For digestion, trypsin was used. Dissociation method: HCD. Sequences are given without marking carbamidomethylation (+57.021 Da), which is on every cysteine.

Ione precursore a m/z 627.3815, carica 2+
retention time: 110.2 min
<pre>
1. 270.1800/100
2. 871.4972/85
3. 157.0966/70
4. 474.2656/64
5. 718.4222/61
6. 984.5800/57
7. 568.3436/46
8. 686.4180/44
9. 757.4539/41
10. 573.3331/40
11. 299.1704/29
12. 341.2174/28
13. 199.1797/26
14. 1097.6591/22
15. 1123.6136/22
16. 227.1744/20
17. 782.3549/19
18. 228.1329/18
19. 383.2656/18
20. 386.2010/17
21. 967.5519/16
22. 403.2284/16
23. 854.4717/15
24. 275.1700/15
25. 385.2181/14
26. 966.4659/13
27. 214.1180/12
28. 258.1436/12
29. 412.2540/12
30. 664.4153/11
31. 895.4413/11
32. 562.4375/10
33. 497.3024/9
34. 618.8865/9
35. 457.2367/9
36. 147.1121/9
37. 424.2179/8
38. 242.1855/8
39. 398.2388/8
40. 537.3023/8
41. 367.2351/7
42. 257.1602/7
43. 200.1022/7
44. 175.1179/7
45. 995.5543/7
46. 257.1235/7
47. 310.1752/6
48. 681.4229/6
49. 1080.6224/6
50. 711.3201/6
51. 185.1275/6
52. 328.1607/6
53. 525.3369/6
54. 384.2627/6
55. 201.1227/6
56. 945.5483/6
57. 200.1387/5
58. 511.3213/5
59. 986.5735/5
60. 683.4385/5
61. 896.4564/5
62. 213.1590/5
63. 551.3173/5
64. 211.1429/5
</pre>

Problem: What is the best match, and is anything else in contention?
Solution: (+43.01)-IILNALVAQQK
Conf.: confident

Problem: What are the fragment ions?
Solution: y1 = 147.1121 | b1 = 157.0966 | internal AL = 185.1275 | internal IL-CO = 199.1797 | internal AQ = 200.1022 | internal LN-CO = 200.1387 | internal LV = 213.1590 | internal IL = 227.1744 | internal LN = 228.1329 | a2 = 242.1855 | internal QQ = 257.1235 | y2-H2O = 257.1602 | y2-NH3 = 258.1436 | b2 = 270.1800 | y2 = 275.1700 | internal LNA = 299.1704 | internal AQQ = 328.1607 | internal ILN = 341.2174 | b3 = 383.2656 | y3-H2O = 385.2181 | y3-NH3 = 386.2010 | internal NALV = 398.2388 | y3 = 403.2284 | internal ILNA = 412.2540 | y4-NH3 = 457.2367 | y4 = 474.2656 | b4 = 497.3024 | b5-NH3 = 551.3173 | b5 = 568.3436 | y5 = 573.3331 | b6 = 681.4229 | y6 = 686.4180 | y7 = 757.4539 | y8-NH3 = 854.4717 | y8 = 871.4972 | y9-NH3 = 967.5519 | y9 = 984.5800 | y10 = 1097.6591

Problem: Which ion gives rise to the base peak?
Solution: m/z 270.1800 is identified as b2, representing the first 2 residues (II), charge 1+.

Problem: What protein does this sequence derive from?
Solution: Acyl-CoA:lysophosphatidylglycerol acyltransferase 1 (LPGAT1, Q92604), residues 220 to 230.

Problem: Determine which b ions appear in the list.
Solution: b1, b2, b3, b4, b5 and b6.

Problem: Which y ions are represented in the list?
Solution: y1, y2, y3, y4, y5, y6, y7, y8, y9 and y10.